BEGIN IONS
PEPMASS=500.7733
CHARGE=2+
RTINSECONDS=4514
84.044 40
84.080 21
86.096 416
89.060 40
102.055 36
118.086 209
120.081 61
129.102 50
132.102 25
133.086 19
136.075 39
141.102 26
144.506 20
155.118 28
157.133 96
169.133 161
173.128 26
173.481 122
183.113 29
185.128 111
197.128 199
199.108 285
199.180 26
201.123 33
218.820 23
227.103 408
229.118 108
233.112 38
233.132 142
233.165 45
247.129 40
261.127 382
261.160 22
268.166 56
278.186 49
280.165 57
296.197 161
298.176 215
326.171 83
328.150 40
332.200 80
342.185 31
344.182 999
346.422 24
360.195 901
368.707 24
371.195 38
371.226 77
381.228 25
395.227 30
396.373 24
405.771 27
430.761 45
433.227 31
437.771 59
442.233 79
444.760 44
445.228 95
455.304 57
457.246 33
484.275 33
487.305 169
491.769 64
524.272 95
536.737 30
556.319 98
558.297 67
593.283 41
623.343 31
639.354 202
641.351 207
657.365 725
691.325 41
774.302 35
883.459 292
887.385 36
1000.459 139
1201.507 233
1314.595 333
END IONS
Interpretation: M[Oxidation]LVPVTPEV
Confidence: secure
Could also be: n/a
Precursor mass error: +1.0 ppm; Matched intensity: 71%; Protein match: High mobility group nucleosome-binding domain-containing protein 5 (HMGN5, P82970); Protein positions: 26-34; Organism: Homo sapiens; Measured neutral mass: 999.532 Da
Marked peaks:
immonium E-H2O	84.044
immonium L/I	86.096
immonium E	102.055
y1	118.086
internal-VT-CO	173.128
internal-VT-H2O	183.113
b2-CH4SO	197.128
internal-TP	199.108
internal-VT	201.123
internal-PE	227.103
y2-H2O	229.118
a2	233.132
y2	247.129
b2	261.127
internal-PVT-H2O	280.165
b3-CH4SO	296.197
internal-PVT	298.176
y3-H2O	326.171
internal-TPE	328.150
a3	332.200
b3-H2O	342.185
y3	344.182
b3	360.195
internal-PVTP	395.227
y4	445.228
b4	457.246
parent-H2O^2	491.769
internal-PVTPE	524.272
b5	556.319
y6-H2O	623.343
b6-H2O	639.354
y6	641.351
b6	657.365
b8	883.459

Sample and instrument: Sample: Homo sapiens. Sample details: run type: fraction series; strain: SK-N-MC expressing HLA-A*02:01; material: cells; health: Ewing sarcoma; treatment: untreated; extract: HLA class I peptides (bb7.2 immunoprecipitation); fraction: 3. Which protease was used? None; the peptides were measured undigested. What were the spectra measured on? Orbitrap Fusion.